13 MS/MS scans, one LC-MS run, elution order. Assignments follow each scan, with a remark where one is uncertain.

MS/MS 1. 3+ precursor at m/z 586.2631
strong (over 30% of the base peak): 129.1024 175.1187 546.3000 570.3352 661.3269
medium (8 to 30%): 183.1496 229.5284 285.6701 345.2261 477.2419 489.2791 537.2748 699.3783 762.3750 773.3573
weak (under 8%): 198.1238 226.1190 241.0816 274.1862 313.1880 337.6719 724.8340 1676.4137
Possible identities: {"LPS[Phospho]KGSTDETDGSQVR": "low", "LPSKGS[Phospho]TDETDGSQVR": "very low", "LPSKGST[Phospho]DETDGSQVR": "very low"}
These differ only in where the modification sits.
Protein match: Serine/threonine-protein kinase sel-5 (sel-5, G5ECQ3)
Fragment annotation, taking the likeliest candidate: y1 175.1187, a2 183.1496, y2 274.1862, y4 489.2791, y5 546.3000, y6 661.3269, y14-H3PO4++ 724.8340, y7 762.3750, y15-H3PO4++ 773.3573

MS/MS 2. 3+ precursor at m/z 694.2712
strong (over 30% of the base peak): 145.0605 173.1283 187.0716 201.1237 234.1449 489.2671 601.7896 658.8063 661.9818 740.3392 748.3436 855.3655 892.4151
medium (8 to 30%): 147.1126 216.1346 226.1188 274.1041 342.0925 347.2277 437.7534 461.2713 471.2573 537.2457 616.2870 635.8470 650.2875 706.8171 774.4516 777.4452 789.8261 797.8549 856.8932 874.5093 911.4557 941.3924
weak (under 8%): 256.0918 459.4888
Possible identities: {"SGEDDYNS[Phospho]DDEANKNLSK": "very high"}
Mods: phosphorylation on S8
Share of listed intensity explained: 59%
Protein match: PSP proline-rich domain-containing protein (sftb-2, O16997)
Fragment annotation: b2 145.0605, y1 147.1126, internal-LS-CO 173.1283, internal-GE 187.0716, internal-LS 201.1237, y2-H2O 216.1346, y2 234.1449, b3-H2O 256.0918, b3 274.1041, y3 347.2277, y4 461.2713, y11-H3PO4++ 601.7896, y12-H3PO4++ 658.8063, y13-H3PO4++ 740.3392, y7 774.4516, y14-H3PO4++ 797.8549, y15-H3PO4++ 855.3655

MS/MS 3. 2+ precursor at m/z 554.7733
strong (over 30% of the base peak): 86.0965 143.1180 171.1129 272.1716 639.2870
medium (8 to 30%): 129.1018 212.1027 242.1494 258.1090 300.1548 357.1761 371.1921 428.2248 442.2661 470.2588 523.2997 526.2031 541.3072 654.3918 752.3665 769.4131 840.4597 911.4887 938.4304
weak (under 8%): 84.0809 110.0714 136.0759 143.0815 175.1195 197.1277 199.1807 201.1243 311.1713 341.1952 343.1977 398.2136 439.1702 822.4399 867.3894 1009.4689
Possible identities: {"VAADIISS[Phospho]PR": "very high"}
Mods: phosphorylation on S8
Share of listed intensity explained: 89%
Protein match: REPS (RalBP1-associated Eps domain-containing protein) homolog (reps-1, Q8MYM6)
Fragment annotation: Imm-L/I 86.0965, internal-AA 143.0815, a2 143.1180, b2 171.1129, y1 175.1195, internal-IS 201.1243, b3 242.1494, internal-AAD 258.1090, y2 272.1716, internal-ADI 300.1548, y3-H3PO4 341.1952, b4 357.1761, internal-AADI 371.1921, y4-H3PO4 428.2248, y3 439.1702, a5 442.2661, b5 470.2588, y4 526.2031, y5-H3PO4 541.3072, y5 639.2870, y6-H3PO4 654.3918, y6 752.3665, y7-H3PO4 769.4131, y8-H3PO4 840.4597, y7 867.3894, y9-H3PO4 911.4887, y8 938.4304, y9 1009.4689

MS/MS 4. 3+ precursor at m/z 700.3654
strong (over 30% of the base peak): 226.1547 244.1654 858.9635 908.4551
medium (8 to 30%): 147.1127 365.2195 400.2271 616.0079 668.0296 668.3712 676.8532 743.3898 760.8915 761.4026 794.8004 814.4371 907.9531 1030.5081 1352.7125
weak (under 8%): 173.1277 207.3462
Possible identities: {"GVKPVVS[Phospho]PPKTDAPSVSEPK": "high"}
Mods: phosphorylation on S7
Share of listed intensity explained: 81%
Protein match: Eukaryotic translation initiation factor 3 subunit A (egl-45, P34339)
Fragment annotation: y1 147.1127, y2-H2O 226.1547, y2 244.1654, b4-NH3 365.2195, y13++ 676.8532, y7 743.3898, y15-H3PO4++ 760.8915, y8 814.4371, y17-H3PO4++ 858.9635, y17++ 907.9531, y17++ isotope 908.4551, y10 1030.5081, y13 1352.7125

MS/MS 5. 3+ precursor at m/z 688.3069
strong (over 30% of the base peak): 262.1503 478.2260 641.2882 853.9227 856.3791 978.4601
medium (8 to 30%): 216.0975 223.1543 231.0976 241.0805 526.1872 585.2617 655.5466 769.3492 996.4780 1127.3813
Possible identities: {"EETS[Phospho]RPVSQLSQYSESR": "low", "EETSRPVS[Phospho]QLSQYSESR": "very low", "EET[Phospho]SRPVSQLSQYSESR": "very low"}
These differ only in where the modification sits.
Protein match: Zasp-like motif domain-containing protein (pqn-22, H2KZA3)
Fragment annotation, taking the likeliest candidate: internal-SQ 216.0975, a2 231.0976, b2-H2O 241.0805, y2 262.1503, y4 478.2260, b5-H3PO4 585.2617, y5 641.2882, y6 769.3492, y15-H3PO4++ 853.9227, y7 856.3791, b9-H3PO4 996.4780

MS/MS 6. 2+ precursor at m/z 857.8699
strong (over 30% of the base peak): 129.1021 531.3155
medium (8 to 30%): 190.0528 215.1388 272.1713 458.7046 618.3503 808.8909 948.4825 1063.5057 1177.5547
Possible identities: {"LES[Phospho]QNDGC[Carbamidomethyl]LSPSSLK": "high"}
Mods: phosphorylation on S3 and carbamidomethylation on C8
Share of listed intensity explained: 80%
Protein match: AMP deaminase (ampd-1, A0A2C9C377)
Fragment annotation: y1-H2O 129.1021, a2 215.1388, y5 531.3155, y6 618.3503, prec-H3PO4++ 808.8909, y9 948.4825, y10 1063.5057, y11 1177.5547

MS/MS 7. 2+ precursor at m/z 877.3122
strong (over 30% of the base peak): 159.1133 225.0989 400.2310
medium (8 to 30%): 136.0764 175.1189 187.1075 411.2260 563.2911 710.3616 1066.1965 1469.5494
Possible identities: {"SVDDS[Phospho]DDDDFYPQR": "high"}
Mods: phosphorylation on S5
Share of listed intensity explained: 80%
Protein match: Chromodomain and Helicase Domain protein (chd-7, O61845)
Fragment annotation: Imm-Y 136.0764, a2 159.1133, y1 175.1189, b2 187.1075, y3 400.2310, y4 563.2911, y5 710.3616, y12-H3PO4 1469.5494

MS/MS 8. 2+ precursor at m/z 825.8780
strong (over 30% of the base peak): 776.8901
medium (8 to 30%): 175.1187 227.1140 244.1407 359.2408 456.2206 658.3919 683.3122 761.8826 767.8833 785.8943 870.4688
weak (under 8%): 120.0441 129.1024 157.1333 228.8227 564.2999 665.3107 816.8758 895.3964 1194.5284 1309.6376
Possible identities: {"SRPDASS[Phospho]PDLADLAR": "high", "SRPDAS[Phospho]SPDLADLAR": "very low"}
These differ only in where the modification sits.
Mods: phosphorylation on S7
Share of listed intensity explained: 76%
Protein match: Tudor domain-containing protein (rsd-6, Q19491)
Fragment annotation, taking the likeliest candidate: y1 175.1187, b2-NH3 227.1140, b2 244.1407, y3 359.2408, b4 456.2206, y6 658.3919, b7-H3PO4 683.3122, prec-H3PO4++ 776.8901, prec-H2O++ 816.8758, y8 870.4688, b9-H3PO4 895.3964, y13-H3PO4 1309.6376

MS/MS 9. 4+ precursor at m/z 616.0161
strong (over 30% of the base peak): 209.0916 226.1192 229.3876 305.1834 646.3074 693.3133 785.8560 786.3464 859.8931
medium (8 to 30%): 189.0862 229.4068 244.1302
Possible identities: {"DKTSDVFDS[Phospho]LKEHGEDASDSAK": "low", "DKTSDVFDSLKEHGEDAS[Phospho]DSAK": "very low"}
These differ only in where the modification sits.
Fragment annotation, taking the likeliest candidate: internal-TS 189.0862, b2-H2O 226.1192, b2 244.1302, y3 305.1834, b6 646.3074, y7 693.3133, y15-H3PO4++ 785.8560

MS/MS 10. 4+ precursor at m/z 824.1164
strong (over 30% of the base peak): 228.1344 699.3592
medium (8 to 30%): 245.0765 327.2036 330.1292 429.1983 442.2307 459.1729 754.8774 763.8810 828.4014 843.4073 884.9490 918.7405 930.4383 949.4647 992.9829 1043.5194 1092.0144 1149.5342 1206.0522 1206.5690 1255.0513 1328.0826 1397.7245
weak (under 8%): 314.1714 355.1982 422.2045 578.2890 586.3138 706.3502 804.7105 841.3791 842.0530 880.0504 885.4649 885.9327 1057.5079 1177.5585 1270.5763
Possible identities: {"NIVDVDEGGNS[Phospho]ESELEEPEKISHQQSSTR": "very high"}
Mods: phosphorylation on S11
Share of listed intensity explained: 87%
Protein match: Importin subunit alpha-2 (ima-2, P91276)
Fragment annotation: b2 228.1344, internal-DE 245.0765, internal-VDV 314.1714, b3 327.2036, internal-DVD 330.1292, internal-PEK 355.1982, y7++ 422.2045, internal-VDVD 429.1983, b4 442.2307, internal-DVDE 459.1729, y5 578.2890, y10++ 586.3138, y12++ 699.3592, y6 706.3502, y13-H2O++ 754.8774, y13++ 763.8810, y14++ 828.4014, y7 843.4073, y23+++ 880.0504, y15++ 884.9490, y8 930.4383, y16++ 949.4647, y17++ 992.9829, y9 1043.5194, y18++ 1057.5079, y19-H3PO4++ 1092.0144, y21-H3PO4++ 1177.5585, y22-H3PO4++ 1206.0522, y22++ 1255.0513, y23-H3PO4++ 1270.5763, y24-H3PO4++ 1328.0826, y12 1397.7245

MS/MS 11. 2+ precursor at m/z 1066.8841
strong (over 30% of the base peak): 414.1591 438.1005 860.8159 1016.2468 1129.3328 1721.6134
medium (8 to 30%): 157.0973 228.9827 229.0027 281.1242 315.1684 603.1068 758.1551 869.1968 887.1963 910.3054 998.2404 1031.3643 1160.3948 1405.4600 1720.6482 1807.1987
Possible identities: {"LSNPSNDFEIEEC[Carbamidomethyl]C[Carbamidomethyl]HS[Phospho]D": "very high"}
Mods: carbamidomethylation on C13, carbamidomethylation on C14 and phosphorylation on S16
Share of listed intensity explained: 76%
Protein match: Abhydrolase domain-containing protein lid-1 (lid-1, O02218)
Fragment annotation: b3 315.1684, internal-PSND 414.1591, y3 438.1005, y5 758.1551, y14-H3PO4++ 860.8159, y6-H2O 869.1968, y6 887.1963, y7-H2O 998.2404, y7 1016.2468, y8-H3PO4 1031.3643, y8 1129.3328, y9-H3PO4 1160.3948, y10 1405.4600, y14-H3PO4 1720.6482

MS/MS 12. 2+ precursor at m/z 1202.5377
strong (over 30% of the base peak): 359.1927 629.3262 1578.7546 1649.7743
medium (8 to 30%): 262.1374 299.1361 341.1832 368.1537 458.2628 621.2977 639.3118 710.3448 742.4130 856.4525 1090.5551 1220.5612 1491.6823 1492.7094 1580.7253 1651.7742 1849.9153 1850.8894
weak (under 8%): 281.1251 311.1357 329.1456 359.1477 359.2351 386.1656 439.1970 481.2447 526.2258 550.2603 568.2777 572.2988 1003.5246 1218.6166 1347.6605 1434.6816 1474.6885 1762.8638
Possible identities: {"ASS[Phospho]TQSLASGSEQSFNLGNVPDK": "very low", "AS[Phospho]STQSLASGSEQSFNLGNVPDK": "very low", "ASST[Phospho]QSLASGSEQSFNLGNVPDK": "very low", "ASSTQS[Phospho]LASGSEQSFNLGNVPDK": "very low"}
These differ only in where the modification sits.
Protein match: Putative RNA-binding protein EEED8.10 (fbxl-3, Q09299)
Fragment annotation, taking the likeliest candidate: y2 262.1374, b4-H3PO4 329.1456, y3-H2O 341.1832, y3 359.1927, y4 458.2628, y5 572.2988, y6 629.3262, y7 742.4130, y8 856.4525, y9 1003.5246, y10 1090.5551, y11 1218.6166, y12 1347.6605, y13 1434.6816, y14-NH3 1474.6885, y14 1491.6823, y15 1578.7546, y16 1649.7743, y17 1762.8638, y18 1849.9153

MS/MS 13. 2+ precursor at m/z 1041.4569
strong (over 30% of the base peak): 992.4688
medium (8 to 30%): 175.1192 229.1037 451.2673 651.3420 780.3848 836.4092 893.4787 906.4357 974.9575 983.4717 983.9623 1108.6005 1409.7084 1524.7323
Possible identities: {"ATAS[Phospho]FDDADSKLEAEYIR": "moderate", "AT[Phospho]ASFDDADSKLEAEYIR": "very low"}
These differ only in where the modification sits.
Protein match: CRAL-TRIO domain-containing protein T23G5.2 (T23G5.2, Q03606)
Fragment annotation, taking the likeliest candidate: y1 175.1192, y3 451.2673, y5 651.3420, y6 780.3848, y14++ 836.4092, y7 893.4787, y16-H3PO4++ 906.4357, prec-H3PO4++ 992.4688, y9 1108.6005, y12 1409.7084, y13 1524.7323

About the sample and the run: Sampled organism(s): Caenorhabditis elegans. Sample details: material: whole animals, neuronal proteins labelled by TurboID; genotype: pan-neuronal pkc-1(A160E) gain of function; pan-neuronal TurboID; time: young adult; extract: streptavidin-enriched proteins, phosphopeptides. Digestion protease: trypsin. MS2 spectra: HCD, acquired on Q Exactive HF.